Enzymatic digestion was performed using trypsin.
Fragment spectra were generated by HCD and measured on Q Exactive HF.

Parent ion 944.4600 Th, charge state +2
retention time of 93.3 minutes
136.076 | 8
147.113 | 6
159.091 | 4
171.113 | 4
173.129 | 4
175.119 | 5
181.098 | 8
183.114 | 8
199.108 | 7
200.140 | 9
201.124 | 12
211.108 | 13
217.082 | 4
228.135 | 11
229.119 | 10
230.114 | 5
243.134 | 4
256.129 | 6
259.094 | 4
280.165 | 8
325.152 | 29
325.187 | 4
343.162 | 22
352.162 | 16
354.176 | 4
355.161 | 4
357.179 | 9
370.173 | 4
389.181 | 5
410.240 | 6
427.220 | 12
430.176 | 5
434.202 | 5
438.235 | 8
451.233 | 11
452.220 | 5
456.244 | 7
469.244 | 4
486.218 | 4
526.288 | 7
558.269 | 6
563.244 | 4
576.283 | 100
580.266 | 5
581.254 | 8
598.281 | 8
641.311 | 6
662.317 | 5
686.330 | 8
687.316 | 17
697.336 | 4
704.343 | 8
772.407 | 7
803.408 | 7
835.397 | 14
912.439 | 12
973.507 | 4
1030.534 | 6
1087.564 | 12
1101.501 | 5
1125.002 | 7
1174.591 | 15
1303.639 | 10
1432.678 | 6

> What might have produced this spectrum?
EVNLEESGGGLVQPGGSMK
Estimated confidence: 99%

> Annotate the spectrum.
147.113 is y1 | 171.113 is int(GL) | 200.140 is int(NL-CO) | 201.124 is a2 | 211.108 is b2-H2O | 217.082 is int(ES) | 228.135 is int(NL) | 229.119 is b2 | 243.134 is int(LE) | 259.094 is int(EE) | 325.152 is b3-H2O | 325.187 is int(VQP) | 343.162 is b3 | 357.179 is int(NLE) | 430.176 is int(PGGSM) | 438.235 is b4-H2O | 456.244 is b4 | 486.218 is int(NLEE) | 558.269 is y6-H2O | 576.283 is y6 | 686.330 is y7-H2O | 687.316 is y7-NH3 | 704.343 is y7 | 803.408 is y8 | 973.507 is y10 | 1030.534 is y11 | 1087.564 is y12 | 1174.591 is y13 | 1303.639 is y14 | 1432.678 is y15

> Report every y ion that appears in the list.
y1, y6, y7, y8, y10, y11, y12, y13, y14 and y15.

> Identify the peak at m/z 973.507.
The ion at m/z 973.507 is y10, corresponding to the last 10 residues (GLVQPGGSMK), charge 1+.

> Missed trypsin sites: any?
None present.